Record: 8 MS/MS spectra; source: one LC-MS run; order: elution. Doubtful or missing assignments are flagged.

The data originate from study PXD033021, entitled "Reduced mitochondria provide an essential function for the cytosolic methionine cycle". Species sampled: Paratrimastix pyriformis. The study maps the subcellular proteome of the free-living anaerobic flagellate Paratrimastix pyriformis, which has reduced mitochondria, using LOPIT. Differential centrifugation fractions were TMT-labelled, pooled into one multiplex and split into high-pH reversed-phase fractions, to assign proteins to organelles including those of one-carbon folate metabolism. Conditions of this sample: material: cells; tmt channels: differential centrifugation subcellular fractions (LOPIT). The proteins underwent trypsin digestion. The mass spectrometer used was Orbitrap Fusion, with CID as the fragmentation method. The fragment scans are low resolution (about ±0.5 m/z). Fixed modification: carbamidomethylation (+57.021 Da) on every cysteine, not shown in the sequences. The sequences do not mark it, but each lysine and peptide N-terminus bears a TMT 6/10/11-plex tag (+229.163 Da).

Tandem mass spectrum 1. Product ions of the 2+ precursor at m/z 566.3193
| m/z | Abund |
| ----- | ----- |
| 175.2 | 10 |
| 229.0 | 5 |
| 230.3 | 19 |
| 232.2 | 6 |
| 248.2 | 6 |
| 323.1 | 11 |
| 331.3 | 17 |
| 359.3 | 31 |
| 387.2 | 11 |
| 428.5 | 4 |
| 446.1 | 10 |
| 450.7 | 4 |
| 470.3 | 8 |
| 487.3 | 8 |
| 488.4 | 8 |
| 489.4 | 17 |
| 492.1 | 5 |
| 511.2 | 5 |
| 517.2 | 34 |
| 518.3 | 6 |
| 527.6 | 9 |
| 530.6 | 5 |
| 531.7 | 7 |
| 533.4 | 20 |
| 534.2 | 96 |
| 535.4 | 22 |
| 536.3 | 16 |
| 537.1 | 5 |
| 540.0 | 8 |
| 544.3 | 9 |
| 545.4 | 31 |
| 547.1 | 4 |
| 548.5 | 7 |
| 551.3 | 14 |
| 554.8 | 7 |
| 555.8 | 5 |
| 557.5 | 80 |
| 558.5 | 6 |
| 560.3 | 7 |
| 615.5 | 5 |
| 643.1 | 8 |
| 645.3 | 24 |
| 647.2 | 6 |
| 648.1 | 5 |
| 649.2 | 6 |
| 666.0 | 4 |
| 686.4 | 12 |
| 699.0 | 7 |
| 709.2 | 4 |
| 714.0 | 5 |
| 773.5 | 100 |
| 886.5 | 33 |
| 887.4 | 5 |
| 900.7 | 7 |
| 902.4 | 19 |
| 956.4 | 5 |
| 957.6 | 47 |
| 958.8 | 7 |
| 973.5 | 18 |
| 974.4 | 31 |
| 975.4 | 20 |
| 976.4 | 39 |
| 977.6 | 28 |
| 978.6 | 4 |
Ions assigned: y1 = 175.2 | a1 = 331.3 | y3 or b1 = 359.3 | y7^2 = 387.2 | y4-NH3 = 470.3 | y4 = 487.3 | a3 = 489.4 | b3 = 517.2 | b3+i = 518.3 | precursor-H2O^2 = 557.5 | y5 = 615.5 | b4 = 645.3 | y6 = 686.4 | y7 = 773.5 | b6 = 886.5 | b6+i = 887.4 | b7 = 957.6
Likeliest peptide: ESAQQIAR
Chance of being right: 99%
Could also be: none found
Formula: C44[13C]4H83N14[15N]O16; Protein's organism: Paratrimastix pyriformis

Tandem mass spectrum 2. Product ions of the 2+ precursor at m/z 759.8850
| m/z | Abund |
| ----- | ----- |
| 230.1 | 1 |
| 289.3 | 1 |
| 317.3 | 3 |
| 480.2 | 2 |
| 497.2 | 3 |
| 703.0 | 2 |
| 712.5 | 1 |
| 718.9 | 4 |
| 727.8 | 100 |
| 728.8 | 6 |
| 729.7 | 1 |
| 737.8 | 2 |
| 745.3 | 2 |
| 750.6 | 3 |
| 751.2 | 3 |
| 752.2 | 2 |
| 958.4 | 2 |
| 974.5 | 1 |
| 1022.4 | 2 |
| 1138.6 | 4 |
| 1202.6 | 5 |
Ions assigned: a1 = 289.3 | b1 = 317.3 | y4 = 497.2 | b7 = 1022.4 | y10 = 1202.6
Likeliest peptide: SPMQTTM[Oxidation]PPQR
Chance of being right: 80%
Could also be: SPM[Oxidation]QTTMPPQR (5%)
Protein's organism: Paratrimastix pyriformis

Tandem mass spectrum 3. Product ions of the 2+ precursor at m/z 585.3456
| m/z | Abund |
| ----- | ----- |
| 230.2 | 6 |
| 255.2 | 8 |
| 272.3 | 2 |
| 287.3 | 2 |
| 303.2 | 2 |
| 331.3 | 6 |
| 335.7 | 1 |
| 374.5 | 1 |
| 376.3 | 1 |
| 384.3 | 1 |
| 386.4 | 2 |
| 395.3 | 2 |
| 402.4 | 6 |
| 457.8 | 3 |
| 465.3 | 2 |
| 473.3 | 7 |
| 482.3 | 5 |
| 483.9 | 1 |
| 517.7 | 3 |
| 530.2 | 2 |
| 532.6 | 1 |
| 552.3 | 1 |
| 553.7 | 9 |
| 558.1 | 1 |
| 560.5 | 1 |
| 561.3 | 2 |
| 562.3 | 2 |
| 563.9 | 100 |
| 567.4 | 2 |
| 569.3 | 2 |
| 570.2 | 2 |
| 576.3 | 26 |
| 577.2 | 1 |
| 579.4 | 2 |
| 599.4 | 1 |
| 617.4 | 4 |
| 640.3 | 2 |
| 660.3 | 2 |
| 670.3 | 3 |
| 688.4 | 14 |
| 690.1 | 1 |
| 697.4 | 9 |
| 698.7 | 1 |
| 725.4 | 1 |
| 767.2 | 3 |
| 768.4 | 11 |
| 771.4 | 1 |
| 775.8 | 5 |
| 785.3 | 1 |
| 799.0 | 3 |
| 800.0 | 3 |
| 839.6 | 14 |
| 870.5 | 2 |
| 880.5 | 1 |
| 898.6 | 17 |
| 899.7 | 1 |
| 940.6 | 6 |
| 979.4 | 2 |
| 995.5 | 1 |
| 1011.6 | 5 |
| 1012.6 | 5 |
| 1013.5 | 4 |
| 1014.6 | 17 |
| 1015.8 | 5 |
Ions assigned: y2-NH3 = 255.2 | y2 = 272.3 | b1 = 331.3 | b2 = 402.4 | y4-NH3 = 465.3 | b3 = 473.3 | y4 = 482.3 | b4 = 530.2 | precursor-H2O^2 = 576.3 | b5 = 617.4 | y6 = 640.3 | b6-H2O = 670.3 | b6 = 688.4 | y7 = 697.4 | y8 = 768.4 | y9 = 839.6 | b8 = 898.6 | b8+i = 899.7
Likeliest peptide: TAAGSAPLPR
Chance of being right: 99%
Could also be: none found
Formula: C48[13C]4H89N14[15N]O15; Protein's organism: Paratrimastix pyriformis

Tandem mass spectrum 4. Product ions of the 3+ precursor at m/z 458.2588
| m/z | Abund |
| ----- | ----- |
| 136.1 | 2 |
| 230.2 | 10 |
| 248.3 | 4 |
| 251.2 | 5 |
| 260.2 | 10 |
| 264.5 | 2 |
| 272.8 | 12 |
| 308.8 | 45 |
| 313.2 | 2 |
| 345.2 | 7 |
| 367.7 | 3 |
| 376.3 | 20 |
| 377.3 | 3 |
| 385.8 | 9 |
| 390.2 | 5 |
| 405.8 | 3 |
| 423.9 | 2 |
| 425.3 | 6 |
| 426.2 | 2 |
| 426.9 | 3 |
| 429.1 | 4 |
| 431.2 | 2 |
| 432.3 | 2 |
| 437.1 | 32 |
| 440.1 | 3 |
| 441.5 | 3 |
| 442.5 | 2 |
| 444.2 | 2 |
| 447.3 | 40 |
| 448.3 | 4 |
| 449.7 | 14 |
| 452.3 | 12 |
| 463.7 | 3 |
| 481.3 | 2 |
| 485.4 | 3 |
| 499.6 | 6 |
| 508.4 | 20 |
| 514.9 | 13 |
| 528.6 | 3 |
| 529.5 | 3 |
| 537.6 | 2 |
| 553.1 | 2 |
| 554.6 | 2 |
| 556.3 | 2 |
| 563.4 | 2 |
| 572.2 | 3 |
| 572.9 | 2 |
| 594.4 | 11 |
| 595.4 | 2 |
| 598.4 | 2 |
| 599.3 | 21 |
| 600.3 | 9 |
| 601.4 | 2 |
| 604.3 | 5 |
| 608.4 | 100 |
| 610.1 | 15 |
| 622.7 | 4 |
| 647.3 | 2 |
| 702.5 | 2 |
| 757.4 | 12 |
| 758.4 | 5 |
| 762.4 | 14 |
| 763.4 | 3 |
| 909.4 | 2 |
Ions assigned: immonium Y = 136.1 | b2^2 = 251.2 | b3^2 = 308.8 | b1 = 345.2 | y1 = 376.3 | y1+i = 377.3 | b4^2 = 390.2 | y5^2 = 437.1 | y2 = 447.3 | y2+i = 448.3 | precursor-H2O^3 = 452.3 | b5^2 = 463.7 | y6^2 = 514.9 | y3 = 594.4 | y3+i = 595.4 | b3-NH3 = 599.3 | b3-NH3+i = 600.3 | y4 = 757.4 | y4+i = 758.4 | b4-NH3 = 762.4 | b4-NH3+i = 763.4
Likeliest peptide: DRDYFAK
Chance of being right: 99%
Could also be: none found
Formula: C57[13C]8H99N13[15N]2O17; Protein's organism: Paratrimastix pyriformis

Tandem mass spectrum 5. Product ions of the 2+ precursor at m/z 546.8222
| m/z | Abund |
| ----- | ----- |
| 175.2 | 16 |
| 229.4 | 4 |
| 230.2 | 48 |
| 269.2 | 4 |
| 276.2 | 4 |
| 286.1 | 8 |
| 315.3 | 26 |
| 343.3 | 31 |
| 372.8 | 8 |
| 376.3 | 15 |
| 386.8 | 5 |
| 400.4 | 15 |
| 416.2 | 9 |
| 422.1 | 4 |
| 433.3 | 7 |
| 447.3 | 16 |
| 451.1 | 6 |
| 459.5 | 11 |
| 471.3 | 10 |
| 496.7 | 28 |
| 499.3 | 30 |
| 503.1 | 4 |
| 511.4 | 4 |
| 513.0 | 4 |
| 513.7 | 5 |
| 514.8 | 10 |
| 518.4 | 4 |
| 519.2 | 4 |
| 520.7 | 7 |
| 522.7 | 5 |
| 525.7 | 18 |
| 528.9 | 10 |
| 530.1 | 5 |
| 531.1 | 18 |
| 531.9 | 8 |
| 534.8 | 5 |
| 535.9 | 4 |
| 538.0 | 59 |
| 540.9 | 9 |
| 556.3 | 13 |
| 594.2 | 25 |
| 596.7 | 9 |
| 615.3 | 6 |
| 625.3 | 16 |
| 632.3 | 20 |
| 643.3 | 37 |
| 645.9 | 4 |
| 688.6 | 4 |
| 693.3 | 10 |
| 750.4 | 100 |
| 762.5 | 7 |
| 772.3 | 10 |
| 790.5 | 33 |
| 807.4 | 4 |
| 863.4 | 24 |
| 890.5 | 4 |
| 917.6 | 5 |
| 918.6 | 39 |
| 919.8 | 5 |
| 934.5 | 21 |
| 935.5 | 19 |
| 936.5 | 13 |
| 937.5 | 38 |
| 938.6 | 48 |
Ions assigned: y1 = 175.2 | y4^2 = 269.2 | y2-NH3 = 286.1 | a1 = 315.3 | b1 = 343.3 | b2 = 400.4 | y3-NH3 = 433.3 | a3 = 471.3 | b3 = 499.3 | precursor-H2O^2 = 538.0 | b4 = 556.3 | y5 = 594.2 | b5 = 643.3 | y6 = 693.3 | y7 = 750.4 | a6 = 762.5 | b6 = 790.5 | a7 = 890.5 | b7 = 918.6
Likeliest peptide: IGVGSFQR
Chance of being right: 99%
Could also be: none found
Formula: C46[13C]4H82N13[15N]O13; Protein's organism: Paratrimastix pyriformis

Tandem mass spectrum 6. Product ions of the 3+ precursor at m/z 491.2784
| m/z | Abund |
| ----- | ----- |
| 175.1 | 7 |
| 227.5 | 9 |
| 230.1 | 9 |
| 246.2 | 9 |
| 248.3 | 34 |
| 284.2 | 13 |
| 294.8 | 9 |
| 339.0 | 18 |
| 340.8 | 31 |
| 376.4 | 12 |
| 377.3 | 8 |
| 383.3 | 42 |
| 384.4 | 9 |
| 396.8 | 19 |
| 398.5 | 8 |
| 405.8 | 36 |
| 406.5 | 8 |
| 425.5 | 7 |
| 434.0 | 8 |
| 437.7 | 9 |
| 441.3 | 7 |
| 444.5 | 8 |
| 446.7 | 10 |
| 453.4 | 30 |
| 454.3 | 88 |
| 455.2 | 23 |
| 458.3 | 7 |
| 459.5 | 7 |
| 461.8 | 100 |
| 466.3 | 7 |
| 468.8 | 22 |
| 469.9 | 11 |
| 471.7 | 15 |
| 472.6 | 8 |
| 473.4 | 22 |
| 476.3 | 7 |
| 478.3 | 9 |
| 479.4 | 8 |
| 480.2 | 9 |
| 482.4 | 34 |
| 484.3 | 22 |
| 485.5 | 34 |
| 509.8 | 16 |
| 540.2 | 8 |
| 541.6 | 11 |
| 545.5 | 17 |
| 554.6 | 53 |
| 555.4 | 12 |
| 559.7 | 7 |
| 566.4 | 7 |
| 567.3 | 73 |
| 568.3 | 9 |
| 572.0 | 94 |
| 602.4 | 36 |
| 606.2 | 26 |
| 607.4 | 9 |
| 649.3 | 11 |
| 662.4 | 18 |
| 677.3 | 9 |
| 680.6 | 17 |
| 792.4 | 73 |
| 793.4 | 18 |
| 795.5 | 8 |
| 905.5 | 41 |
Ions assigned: y1 = 175.1 | y2 = 246.2 | y5^2 = 284.2 | y6^2 = 340.8 | y3 = 383.3 | y3+i = 384.4 | b5^2 = 396.8 | y7^2 = 398.5 | y8^2 = 434.0 | b6-H2O^2 = 444.5 | b6^2 = 453.4 | y4 = 454.3 | y4+i = 455.2 | b2 = 478.3 | precursor-H2O^3 = 485.5 | b7^2 = 509.8 | b8^2 = 545.5 | y5 = 567.3 | y5+i = 568.3 | b3 = 606.2 | b3+i = 607.4 | b10^2 or a4 = 649.3 | b4 = 677.3 | y6 = 680.6 | b5 = 792.4 | b5+i = 793.4 | y7 = 795.5 | b6 = 905.5
Likeliest peptide: FTQADLLAHAR
Chance of being right: 99%
Could also be: none found
Formula: C63[13C]4H107N18[15N]O18; Protein's organism: Paratrimastix pyriformis

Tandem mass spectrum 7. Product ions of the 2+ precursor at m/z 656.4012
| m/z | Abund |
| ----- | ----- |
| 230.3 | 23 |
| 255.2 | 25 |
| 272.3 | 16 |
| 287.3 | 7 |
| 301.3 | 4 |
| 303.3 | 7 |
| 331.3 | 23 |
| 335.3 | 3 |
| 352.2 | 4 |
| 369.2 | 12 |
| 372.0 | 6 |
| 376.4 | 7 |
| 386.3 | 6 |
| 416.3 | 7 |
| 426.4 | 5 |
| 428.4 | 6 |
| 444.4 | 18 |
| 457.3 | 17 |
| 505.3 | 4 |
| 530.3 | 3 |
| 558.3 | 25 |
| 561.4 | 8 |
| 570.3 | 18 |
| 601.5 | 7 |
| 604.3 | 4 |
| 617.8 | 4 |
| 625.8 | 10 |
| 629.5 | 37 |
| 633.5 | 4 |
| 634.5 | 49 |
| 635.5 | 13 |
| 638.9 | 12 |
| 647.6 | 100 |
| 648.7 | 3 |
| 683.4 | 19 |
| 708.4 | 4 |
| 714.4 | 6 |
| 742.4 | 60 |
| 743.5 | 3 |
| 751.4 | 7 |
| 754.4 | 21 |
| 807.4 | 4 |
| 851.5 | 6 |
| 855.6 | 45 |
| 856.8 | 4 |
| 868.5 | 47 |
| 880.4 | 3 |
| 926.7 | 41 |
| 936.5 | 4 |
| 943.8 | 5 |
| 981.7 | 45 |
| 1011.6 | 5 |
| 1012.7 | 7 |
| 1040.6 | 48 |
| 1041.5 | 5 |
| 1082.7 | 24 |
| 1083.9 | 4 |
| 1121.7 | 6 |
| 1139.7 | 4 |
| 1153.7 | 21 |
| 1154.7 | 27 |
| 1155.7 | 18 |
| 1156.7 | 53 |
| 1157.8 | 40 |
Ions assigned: y2-NH3 = 255.2 | y2 = 272.3 | a1 = 303.3 | b1 = 331.3 | y3-NH3 = 369.2 | y3 = 386.3 | a2 = 416.3 | b2-H2O = 426.4 | b2 = 444.4 | y4 = 457.3 | a3 = 530.3 | b3 = 558.3 | y5 = 570.3 | a4 = 601.5 | b4 = 629.5 | precursor-H2O^2 = 647.6 | y6 = 683.4 | b5 = 742.4 | b5+i = 743.5 | y7 = 754.4 | y8-NH3 = 851.5 | b6 = 855.6 | y8 = 868.5 | b7 = 926.7 | y9 = 981.7 | a8 = 1012.7 | b8 = 1040.6 | b8+i = 1041.5
Likeliest peptide: TLNALIANPR
Chance of being right: 99%
Could also be: none found
Formula: C55[13C]4H103N16[15N]O16; Protein's organism: Paratrimastix pyriformis

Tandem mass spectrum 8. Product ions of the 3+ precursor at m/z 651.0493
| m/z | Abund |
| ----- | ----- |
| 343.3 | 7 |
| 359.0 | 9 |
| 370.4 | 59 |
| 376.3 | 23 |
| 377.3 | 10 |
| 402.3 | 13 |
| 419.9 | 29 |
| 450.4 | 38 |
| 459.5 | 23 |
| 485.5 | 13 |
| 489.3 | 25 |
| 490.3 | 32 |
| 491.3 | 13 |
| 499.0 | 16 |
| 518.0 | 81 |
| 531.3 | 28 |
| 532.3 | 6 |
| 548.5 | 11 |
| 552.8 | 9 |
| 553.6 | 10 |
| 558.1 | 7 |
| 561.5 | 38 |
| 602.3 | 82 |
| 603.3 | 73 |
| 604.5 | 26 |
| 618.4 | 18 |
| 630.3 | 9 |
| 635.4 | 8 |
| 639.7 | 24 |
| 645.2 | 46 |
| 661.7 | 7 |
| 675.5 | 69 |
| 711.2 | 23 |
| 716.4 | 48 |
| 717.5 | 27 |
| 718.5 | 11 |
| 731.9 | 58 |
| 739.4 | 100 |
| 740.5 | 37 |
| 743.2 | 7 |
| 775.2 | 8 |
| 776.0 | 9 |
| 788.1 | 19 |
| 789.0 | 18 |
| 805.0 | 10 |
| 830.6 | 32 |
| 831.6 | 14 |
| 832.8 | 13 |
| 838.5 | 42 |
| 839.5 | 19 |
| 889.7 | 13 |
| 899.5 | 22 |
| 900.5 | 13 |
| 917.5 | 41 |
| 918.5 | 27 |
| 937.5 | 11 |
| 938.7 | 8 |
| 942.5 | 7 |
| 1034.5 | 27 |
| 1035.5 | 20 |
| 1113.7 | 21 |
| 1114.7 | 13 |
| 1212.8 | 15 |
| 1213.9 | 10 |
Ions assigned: b1 = 343.3 | y6^2 = 370.4 | y3 = 402.3 | y7^2 = 419.9 | y12^3 = 450.4 | b2 = 490.3 | b2+i = 491.3 | b7-H2O^2 = 499.0 | y9^2 = 518.0 | y4 = 531.3 | y4+i = 532.3 | b8-H2O^2 = 548.5 | y10^2 = 561.5 | y5 = 602.3 | y11^2 = 618.4 | precursor-H2O^3 = 645.2 | b11^2 = 711.2 | b4 = 716.4 | b4+i = 717.5 | y13^2 = 731.9 | y6 = 739.4 | y6+i = 740.5 | b12^2 = 776.0 | y14^2 = 805.0 | b5 = 830.6 | b5+i = 831.6 | y7 = 838.5 | y7+i = 839.5 | b6-H2O = 899.5 | b6 = 917.5 | b6+i = 918.5 | y8 = 937.5 | y8+i = 938.7 | y9 = 1034.5 | y9+i = 1035.5 | b8 = 1113.7 | b8+i = 1114.7 | b9 = 1212.8 | b9+i = 1213.9
Likeliest peptide: LFLINSPVVHAENLR
Chance of being right: 99%
Could also be: none found
Formula: C87[13C]4H148N23[15N]O23; Protein's organism: Paratrimastix pyriformis